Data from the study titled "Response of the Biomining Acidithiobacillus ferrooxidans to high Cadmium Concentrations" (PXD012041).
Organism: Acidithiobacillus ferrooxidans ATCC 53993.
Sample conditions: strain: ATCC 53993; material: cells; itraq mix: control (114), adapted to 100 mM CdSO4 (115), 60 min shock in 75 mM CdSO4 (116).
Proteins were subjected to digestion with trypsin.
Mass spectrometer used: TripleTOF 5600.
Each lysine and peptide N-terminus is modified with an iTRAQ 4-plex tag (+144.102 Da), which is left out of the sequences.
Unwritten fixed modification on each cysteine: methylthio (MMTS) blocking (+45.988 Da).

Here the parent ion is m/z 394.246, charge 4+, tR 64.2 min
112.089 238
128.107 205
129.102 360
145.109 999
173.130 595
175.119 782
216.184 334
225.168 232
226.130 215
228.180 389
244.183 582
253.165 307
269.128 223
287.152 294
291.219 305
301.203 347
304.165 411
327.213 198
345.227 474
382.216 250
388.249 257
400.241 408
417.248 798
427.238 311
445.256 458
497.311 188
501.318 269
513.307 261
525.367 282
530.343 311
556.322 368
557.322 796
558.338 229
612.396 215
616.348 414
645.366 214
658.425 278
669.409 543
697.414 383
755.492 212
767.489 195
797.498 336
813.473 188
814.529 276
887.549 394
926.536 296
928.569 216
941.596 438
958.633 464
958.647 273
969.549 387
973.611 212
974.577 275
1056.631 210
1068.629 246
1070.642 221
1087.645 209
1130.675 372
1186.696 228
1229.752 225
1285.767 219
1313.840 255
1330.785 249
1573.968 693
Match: VTVGDKLRLER
Confidence: 0.99
Elemental formula: C63[13C]6H124N20[15N]2O19 | Calculated monoisotopic mass: 1572.9555 Da | Share of listed intensity explained: 48% | Protein: Large ribosomal subunit protein bL21 (rplU, B5ELU4) | Protein positions: 14-24 | Taxon: Acidithiobacillus ferrooxidans | Neutral mass: 1572.955 Da | Residues the ladder does not order: K6-R8
Assignments:
112.089 238 Imm-R-NH3
128.107 205 ?
129.102 360 ?
145.109 999 tag ion
173.130 595 ?
175.119 782 y1
216.184 334 a1
225.168 232 ?
226.130 215 ?
228.180 389 ?
244.183 582 b1
253.165 307 ?
269.128 223 ?
287.152 294 ?
291.219 305 ?
301.203 347 ?
304.165 411 y2
327.213 198 b2-H2O
345.227 474 b2
382.216 250 ?
388.249 257 ?
400.241 408 ?
417.248 798 y3
427.238 311 ?
445.256 458 int. GDK
497.311 188 ?
501.318 269 b4
513.307 261 ?
525.367 282 ?
530.343 311 ?
556.322 368 y4-NH3
557.322 796 y8-NH3++
558.338 229 int. GDKL
612.396 215 ?
616.348 414 b5
645.366 214 ?
658.425 278 ?
669.409 543 y5-NH3
697.414 383 ?
755.492 212 ?
767.489 195 ?
797.498 336 ?
813.473 188 ?
814.529 276 ?
887.549 394 ?
926.536 296 ?
928.569 216 ?
941.596 438 y6-NH3
958.633 464 y6
958.647 273 ?
969.549 387 ?
973.611 212 ?
974.577 275 ?
1056.631 210 y7-NH3
1068.629 246 ?
1070.642 221 ?
1087.645 209 ?
1130.675 372 y8
1186.696 228 ?
1229.752 225 y9
1285.767 219 ?
1313.840 255 ?
1330.785 249 y10
1573.968 693 p